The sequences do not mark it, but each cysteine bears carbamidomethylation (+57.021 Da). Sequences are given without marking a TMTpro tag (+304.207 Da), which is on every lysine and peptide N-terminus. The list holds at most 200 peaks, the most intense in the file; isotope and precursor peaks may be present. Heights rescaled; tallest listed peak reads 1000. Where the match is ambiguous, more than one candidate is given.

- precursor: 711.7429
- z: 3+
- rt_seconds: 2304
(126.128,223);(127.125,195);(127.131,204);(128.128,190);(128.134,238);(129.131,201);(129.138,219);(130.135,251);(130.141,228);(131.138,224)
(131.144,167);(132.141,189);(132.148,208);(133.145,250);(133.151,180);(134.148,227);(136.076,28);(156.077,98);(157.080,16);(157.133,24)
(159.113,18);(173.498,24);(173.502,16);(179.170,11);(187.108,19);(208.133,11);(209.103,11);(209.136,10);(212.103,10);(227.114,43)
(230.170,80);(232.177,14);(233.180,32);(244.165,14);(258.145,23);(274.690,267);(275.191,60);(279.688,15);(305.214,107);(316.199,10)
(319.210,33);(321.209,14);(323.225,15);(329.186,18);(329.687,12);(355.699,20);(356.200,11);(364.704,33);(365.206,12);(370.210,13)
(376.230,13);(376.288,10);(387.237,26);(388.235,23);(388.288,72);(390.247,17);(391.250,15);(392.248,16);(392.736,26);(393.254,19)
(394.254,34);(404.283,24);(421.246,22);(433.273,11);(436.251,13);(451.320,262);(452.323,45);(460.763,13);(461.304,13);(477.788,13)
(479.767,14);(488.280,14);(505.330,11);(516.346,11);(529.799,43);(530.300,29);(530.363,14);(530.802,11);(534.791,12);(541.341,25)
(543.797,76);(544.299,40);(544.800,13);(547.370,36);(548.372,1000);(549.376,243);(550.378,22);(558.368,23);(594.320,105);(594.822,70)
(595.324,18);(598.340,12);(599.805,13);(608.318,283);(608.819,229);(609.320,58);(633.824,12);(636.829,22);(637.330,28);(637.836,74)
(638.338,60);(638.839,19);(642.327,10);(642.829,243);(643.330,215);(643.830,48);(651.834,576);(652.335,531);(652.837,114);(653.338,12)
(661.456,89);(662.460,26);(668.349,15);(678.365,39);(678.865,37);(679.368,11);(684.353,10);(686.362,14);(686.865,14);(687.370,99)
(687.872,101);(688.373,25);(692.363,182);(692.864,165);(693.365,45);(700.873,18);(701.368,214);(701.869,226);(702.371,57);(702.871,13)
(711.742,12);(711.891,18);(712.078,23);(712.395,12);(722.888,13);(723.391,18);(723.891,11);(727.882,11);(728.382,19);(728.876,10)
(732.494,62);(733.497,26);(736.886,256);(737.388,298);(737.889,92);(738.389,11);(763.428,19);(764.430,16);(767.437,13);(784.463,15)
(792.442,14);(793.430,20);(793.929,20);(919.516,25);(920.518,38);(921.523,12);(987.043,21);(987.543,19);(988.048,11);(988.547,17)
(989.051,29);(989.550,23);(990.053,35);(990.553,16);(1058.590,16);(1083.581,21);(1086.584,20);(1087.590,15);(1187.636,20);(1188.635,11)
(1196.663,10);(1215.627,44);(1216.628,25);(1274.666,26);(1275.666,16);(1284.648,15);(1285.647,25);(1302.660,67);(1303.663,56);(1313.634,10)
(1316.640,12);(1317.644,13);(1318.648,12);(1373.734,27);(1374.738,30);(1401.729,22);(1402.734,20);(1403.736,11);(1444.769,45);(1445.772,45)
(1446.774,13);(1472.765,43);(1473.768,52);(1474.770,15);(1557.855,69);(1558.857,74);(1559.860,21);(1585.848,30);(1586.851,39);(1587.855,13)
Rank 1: PRPESSQESVALPK
How sure: 90%
Calculated monoisotopic mass: 2132.2087 Da
Error: -0.8 ppm
Intensity explained: 82%
Cleavages seen: 11 of 13
Precursor neutral mass: 2132.207 Da
Annotated peaks: 126.13 [reporter]; 127.13 [reporter]; 127.13 [reporter]; 128.13 [reporter]; 128.13 [reporter]; 129.13 [reporter]; 129.14 [reporter]; 130.14 [reporter]; 130.14 [reporter]; 131.14 [reporter]; 131.14 [reporter]; 132.14 [reporter]; 132.15 [reporter]; 133.15 [reporter]; 133.15 [reporter]; 134.15 [reporter]; 159.11 [internal SV-CO]; 187.11 [internal SV]; 258.15 [internal SVA]; 274.69 [y2++]; 275.19 [y2++ 13C]; 279.69 [b2++]; 305.21 [intact tag]; 319.21 [b3-H2O++]; 392.74 [b4++]; 436.25 [b5++]; 451.32 [y1]; 452.32 [y1 13C]; 479.77 [b6++]; 530.36 [y2-H2O]; 534.79 [b7-H2O++]; 541.34 [b2-NH3]; 543.80 [b7++]; 544.30 [b7++ 13C]; 544.80 [b7++ 13C2]; 548.37 [y2]; 549.38 [y2 13C]; 550.38 [y2 13C2]; 558.37 [b2]; 599.81 [b8-NH3++]; 608.32 [b8++]; 608.82 [b8++ 13C]; 609.32 [b8++ 13C2]; 642.83 [b9-H2O++]; 643.33 [b9-H2O++ 13C]; 643.83 [b9-H2O++ 13C2]; 651.83 [b9++]; 652.34 [b9++ 13C]; 652.84 [b9++ 13C2]; 653.34 [b9++ 13C3]; 661.46 [y3]; 662.46 [y3 13C]; 692.36 [b10-H2O++]; 692.86 [b10-H2O++ 13C]; 693.37 [b10-H2O++ 13C2]; 701.37 [b10++]; 701.87 [b10++ 13C]; 702.37 [b10++ 13C2]; 702.87 [b10++ 13C3]; 711.74 [p+++]; 712.08 [p+++ 13C]; 727.88 [b11-H2O++]; 732.49 [y4]; 733.50 [y4 13C]; 736.89 [b11++]; 737.39 [b11++ 13C]; 737.89 [b11++ 13C2]; 738.39 [b11++ 13C3]; 767.44 [b4-NH3]; 784.46 [b4]; 793.43 [b12++]; 793.93 [b12++ 13C]; 1058.59 [a7]; 1086.58 [b7]; 1087.59 [b7 13C]; 1187.64 [a8]; 1188.64 [a8 13C]; 1215.63 [b8]; 1216.63 [b8 13C]; 1274.67 [a9]; 1275.67 [a9 13C]; 1284.65 [b9-H2O]; 1302.66 [b9]; 1303.66 [b9 13C]; 1373.73 [a10]; 1374.74 [a10 13C]; 1401.73 [b10]; 1402.73 [b10 13C]; 1403.74 [b10 13C2]; 1444.77 [a11]; 1445.77 [a11 13C]; 1446.77 [a11 13C2]; 1472.77 [b11]; 1473.77 [b11 13C]; 1474.77 [b11 13C2]; 1557.86 [y12-H2O]; 1558.86 [y12-H2O 13C]; 1559.86 [y12-H2O 13C2]; 1585.85 [b12]; 1586.85 [b12 13C]; 1587.86 [b12 13C2]

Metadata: Species sampled: Rattus norvegicus. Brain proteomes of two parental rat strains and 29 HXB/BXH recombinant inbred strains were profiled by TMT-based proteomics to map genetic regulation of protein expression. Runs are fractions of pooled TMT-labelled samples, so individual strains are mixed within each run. Experimental condition: material: whole brain. Proteolysis was carried out with trypsin. Which instrument and fragmentation? Orbitrap Fusion and HCD.